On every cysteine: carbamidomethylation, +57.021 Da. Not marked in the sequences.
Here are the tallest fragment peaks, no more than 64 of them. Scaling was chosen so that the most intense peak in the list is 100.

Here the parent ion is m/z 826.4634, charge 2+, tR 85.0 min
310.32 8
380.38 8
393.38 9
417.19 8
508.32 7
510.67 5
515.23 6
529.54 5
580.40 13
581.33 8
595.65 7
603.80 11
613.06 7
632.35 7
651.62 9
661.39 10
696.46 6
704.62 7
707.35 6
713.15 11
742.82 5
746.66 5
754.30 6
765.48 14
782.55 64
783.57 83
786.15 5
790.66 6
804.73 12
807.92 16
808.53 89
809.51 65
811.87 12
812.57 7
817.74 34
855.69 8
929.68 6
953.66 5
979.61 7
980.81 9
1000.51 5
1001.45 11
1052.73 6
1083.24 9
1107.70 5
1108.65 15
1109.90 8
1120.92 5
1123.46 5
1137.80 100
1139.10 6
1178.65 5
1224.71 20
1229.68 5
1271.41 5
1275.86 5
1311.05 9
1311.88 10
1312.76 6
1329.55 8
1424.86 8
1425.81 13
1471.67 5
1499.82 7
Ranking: {"VQLSSPGQLFTALER(+6)": "90%"}
Modifications: a heavy SILAC label on R15; Elemental formula: C67[13C]6H120N20O23; Mass error: +5.2 ppm; Bond coverage: 7 of 14; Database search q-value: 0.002; Protein: Alpha-mannosidase 2C1 (Man2c1, Q91W89); Taxon: Mus musculus; Residues the ladder does not order: V1-Q2, P6-Q8, L9-A12, E14-R15
Ions assigned:
310.32 8 y2+
380.38 8 n/a
393.38 9 n/a
417.19 8 n/a
508.32 7 n/a
510.67 5 n/a
515.23 6 b5+
529.54 5 n/a
580.40 13 n/a
581.33 8 n/a
595.65 7 n/a
603.80 11 n/a
613.06 7 y11++
632.35 7 n/a
651.62 9 b7-H2O+
661.39 10 n/a
696.46 6 n/a
704.62 7 n/a
707.35 6 n/a
713.15 11 y13++
742.82 5 n/a
746.66 5 n/a
754.30 6 n/a
765.48 14 n/a
782.55 64 n/a
783.57 83 n/a
786.15 5 n/a
790.66 6 n/a
804.73 12 n/a
807.92 16 n/a
808.53 89 n/a
809.51 65 n/a
811.87 12 n/a
812.57 7 n/a
817.74 34 p-H2O++
855.69 8 y7+
929.68 6 n/a
953.66 5 n/a
979.61 7 n/a
980.81 9 n/a
1000.51 5 n/a
1001.45 11 n/a
1052.73 6 n/a
1083.24 9 n/a
1107.70 5 n/a
1108.65 15 n/a
1109.90 8 n/a
1120.92 5 n/a
1123.46 5 n/a
1137.80 100 y10+
1139.10 6 n/a
1178.65 5 n/a
1224.71 20 y11+
1229.68 5 b12+
1271.41 5 n/a
1275.86 5 n/a
1311.05 9 n/a
1311.88 10 y12+
1312.76 6 y12+ iso1
1329.55 8 n/a
1424.86 8 y13+
1425.81 13 n/a
1471.67 5 n/a
1499.82 7 n/a

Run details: Material from Mus musculus was analysed. Sample details: strain: TtT/GF; material: cultured cells; silac mix: vehicle (light) and SB431542 TGFβ receptor I inhibitor (heavy); fraction: fraction 22. The digestion used trypsin. These spectra were measured on LTQ Orbitrap. Low-resolution MS/MS; allow 0.5 m/z on fragment masses.